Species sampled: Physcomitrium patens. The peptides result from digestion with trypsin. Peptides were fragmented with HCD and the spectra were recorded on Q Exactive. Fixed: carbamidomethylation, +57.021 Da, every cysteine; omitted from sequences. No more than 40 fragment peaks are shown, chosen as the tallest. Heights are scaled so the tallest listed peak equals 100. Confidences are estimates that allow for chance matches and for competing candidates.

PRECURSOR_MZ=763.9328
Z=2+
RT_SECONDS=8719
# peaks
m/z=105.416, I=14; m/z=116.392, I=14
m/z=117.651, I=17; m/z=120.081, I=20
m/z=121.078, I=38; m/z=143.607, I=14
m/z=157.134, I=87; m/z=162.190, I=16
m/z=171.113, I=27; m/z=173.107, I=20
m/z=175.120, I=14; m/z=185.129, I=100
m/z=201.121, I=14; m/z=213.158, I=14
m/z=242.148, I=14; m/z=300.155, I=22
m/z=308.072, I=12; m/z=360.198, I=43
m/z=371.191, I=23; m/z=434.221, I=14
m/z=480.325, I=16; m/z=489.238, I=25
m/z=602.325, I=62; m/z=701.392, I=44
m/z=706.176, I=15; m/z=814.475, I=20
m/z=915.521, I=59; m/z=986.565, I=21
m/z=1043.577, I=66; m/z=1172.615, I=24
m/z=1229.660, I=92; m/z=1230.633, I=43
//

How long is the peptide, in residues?
15 residues.

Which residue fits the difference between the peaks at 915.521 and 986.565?
A difference of 71.044 is observed; it matches alanine (A), residue mass 71.037.

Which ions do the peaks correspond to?
175.120 y1
360.198 y3
489.238 y4
602.325 y5
701.392 y6
814.475 y7
915.521 y8
986.565 y9
1043.577 y10
1172.615 y11
1229.660 y12
185.129 b2
157.134 a2
171.113 int LG
213.158 int LV
300.155 int LGE

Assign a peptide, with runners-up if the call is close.
  AILGEGATLVLEGQR: 99%

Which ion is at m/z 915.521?
m/z 915.521 = y8; the last 8 residues (TLVLEGQR), charge 1+.

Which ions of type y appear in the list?
y1, y3, y4, y5, y6, y7, y8, y9, y10, y11 and y12.

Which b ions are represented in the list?
b2.